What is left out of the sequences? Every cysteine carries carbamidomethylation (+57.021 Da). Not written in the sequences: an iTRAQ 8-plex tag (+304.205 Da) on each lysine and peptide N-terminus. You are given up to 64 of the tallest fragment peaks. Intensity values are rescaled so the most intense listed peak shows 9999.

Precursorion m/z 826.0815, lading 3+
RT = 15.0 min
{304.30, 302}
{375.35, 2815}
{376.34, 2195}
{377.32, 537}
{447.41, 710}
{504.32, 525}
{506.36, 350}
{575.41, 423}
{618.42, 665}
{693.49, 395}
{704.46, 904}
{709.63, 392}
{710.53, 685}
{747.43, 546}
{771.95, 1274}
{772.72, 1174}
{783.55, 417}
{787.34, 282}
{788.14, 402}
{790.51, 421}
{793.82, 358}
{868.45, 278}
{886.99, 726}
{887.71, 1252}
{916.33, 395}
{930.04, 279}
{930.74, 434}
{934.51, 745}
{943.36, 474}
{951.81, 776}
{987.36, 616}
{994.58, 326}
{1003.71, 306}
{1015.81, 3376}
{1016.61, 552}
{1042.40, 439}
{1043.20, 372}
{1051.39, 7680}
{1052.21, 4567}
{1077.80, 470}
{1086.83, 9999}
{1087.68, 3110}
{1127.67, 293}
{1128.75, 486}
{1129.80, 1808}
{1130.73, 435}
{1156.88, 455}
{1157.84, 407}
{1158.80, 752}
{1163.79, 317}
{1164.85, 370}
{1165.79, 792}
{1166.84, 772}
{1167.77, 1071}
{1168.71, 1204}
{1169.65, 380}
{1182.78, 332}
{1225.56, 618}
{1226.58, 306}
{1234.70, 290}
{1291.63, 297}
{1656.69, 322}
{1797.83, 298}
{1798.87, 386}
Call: AAGAETESAAAGPQGREQDVTR
How sure: confident
Other possibilities: nothing close
Modified residues: only the fixed ones
Formula: C93[13C]7H166N33[15N]O39
Calculated monoisotopic mass: 2475.2257 Da
Explained intensity: 38%
Cleavages seen: 11 of 21
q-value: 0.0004
Measured neutral mass: 2475.223 Da
Residues the ladder does not order: A1-A2, T6-E7, S8-A10, P13-R16, Q18-D19, V20-R22
Peak identities: 375.35 (y3), 447.41 (b2), 504.32 (b3), 575.41 (b4), 618.42 (y5), 704.46 (b5), 747.43 (y6), 771.95 (y15^2+), 886.99 (y17^2+), 930.04 (b17^2+), 934.51 (b7), 951.81 (y18^2+), 1015.81 (y20^2+), 1051.39 (y21^2+ or b19^2+), 1163.79 (b10), 1167.77 (y10-H2O), 1168.71 (y10-NH3), 1169.65 (y10-NH3 isotope), 1234.70 (b11), 1291.63 (b12)

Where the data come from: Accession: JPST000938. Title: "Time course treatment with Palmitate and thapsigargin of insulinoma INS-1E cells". The sample originates from Rattus rattus. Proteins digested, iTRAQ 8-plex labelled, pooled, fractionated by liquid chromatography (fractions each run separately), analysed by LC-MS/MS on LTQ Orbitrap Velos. The sample: material: INS-1E insulinoma cells; strain: INS-1E. Proteins were digested with trypsin. Fragmentation was carried out by CID, with LTQ Orbitrap Velos as the instrument. Fragments were measured at unit resolution, so match them within 0.5 m/z.